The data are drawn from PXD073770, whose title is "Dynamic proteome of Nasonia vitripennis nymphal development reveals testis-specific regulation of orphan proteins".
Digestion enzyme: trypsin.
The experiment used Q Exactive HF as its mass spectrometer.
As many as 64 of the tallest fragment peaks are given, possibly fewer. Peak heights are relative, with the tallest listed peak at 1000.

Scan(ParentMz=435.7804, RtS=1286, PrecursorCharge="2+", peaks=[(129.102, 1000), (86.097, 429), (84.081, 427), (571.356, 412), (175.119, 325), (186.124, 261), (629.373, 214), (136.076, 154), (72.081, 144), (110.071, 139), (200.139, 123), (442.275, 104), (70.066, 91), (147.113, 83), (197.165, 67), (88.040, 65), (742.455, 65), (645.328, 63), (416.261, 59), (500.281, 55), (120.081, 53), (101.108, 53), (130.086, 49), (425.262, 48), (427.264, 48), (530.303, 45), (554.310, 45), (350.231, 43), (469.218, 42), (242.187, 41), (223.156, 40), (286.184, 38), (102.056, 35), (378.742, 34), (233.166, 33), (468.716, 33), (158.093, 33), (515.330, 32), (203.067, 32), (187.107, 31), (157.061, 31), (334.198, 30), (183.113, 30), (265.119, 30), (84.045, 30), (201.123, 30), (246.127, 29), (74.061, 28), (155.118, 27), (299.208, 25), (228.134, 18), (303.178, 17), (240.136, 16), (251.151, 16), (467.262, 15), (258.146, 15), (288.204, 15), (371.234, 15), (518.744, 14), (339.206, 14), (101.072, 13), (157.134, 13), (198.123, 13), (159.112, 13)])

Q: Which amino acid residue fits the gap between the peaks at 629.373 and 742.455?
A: The gap is 113.082, which matches leucine or isoleucine (L/I), residue mass 113.084.

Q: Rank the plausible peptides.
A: KINVLQR (99%)

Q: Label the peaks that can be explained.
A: 72.081: imm V | 84.045: imm Q-NH3 | 84.081: imm K-NH3 | 86.097: imm L/I | 101.072: imm Q | 101.108: a_1 | 158.093: y_1-NH3 | 175.119: y_1 | 242.187: b_2 | 303.178: y_2 | 339.206: b_3-NH3 | 416.261: y_3 | 427.264: p-NH3²⁺ | 515.330: y_4 | 629.373: y_5 | 742.455: y_6